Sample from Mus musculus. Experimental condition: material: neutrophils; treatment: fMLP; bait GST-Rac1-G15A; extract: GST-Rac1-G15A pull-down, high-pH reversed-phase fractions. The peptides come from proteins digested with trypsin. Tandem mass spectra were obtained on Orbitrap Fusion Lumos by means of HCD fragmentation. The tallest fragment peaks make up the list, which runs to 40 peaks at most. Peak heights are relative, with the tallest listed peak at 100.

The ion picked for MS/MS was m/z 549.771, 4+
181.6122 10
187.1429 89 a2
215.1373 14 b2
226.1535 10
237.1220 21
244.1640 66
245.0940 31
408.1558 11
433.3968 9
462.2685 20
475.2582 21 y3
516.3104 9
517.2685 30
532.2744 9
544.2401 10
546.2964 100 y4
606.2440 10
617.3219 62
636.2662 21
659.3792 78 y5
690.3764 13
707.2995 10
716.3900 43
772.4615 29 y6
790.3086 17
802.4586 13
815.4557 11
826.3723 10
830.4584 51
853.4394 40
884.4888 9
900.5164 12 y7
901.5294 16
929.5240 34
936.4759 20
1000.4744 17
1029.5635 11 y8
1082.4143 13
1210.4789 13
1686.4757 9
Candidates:
#1 TLNDM(+15.99)RQEYEQLIAK(+58.01)NR - tentative, 40%